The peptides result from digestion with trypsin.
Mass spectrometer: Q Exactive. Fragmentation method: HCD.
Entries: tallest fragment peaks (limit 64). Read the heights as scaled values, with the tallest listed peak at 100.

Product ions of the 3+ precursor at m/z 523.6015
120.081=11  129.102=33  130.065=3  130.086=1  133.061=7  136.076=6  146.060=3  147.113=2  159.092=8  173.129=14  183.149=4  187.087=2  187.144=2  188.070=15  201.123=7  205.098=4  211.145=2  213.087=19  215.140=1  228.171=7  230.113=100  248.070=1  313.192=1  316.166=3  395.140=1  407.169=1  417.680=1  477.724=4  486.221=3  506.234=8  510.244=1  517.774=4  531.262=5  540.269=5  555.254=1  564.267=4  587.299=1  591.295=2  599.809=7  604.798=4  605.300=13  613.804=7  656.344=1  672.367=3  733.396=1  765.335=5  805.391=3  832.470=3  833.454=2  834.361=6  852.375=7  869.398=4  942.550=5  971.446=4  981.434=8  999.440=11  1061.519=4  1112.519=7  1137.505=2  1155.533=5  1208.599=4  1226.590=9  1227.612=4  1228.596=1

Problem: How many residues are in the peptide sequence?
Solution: Length: 14 residues.

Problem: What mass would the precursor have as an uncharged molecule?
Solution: The calculation (m/z − 1.00728) × 3 returns 1567.783 Da.

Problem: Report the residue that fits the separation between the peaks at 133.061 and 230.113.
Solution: Gap: 97.052 | Match: proline (P) | Residue mass: 97.053

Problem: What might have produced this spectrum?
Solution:
1. VKPGDHVVC(cam)SFIPN: confident

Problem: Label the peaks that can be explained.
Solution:
133.061 → y(1)
230.113 → y(2)
228.171 → b(2)
733.396 → b(7)
832.470 → b(8)
540.269 → b(10)²⁺
1226.590 → b(11)
613.804 → b(11)²⁺
213.087 → y(2)-NH3
211.145 → b(2)-NH3
1061.519 → b(10)-H2O
531.262 → b(10)-H2O²⁺
1208.599 → b(11)-H2O
604.798 → b(11)-H2O²⁺
248.070 → int. C(cam)S
395.140 → int. C(cam)SF
407.169 → int. PGDH
506.234 → int. PGDHV
605.300 → int. PGDHVV
120.081 → imm. F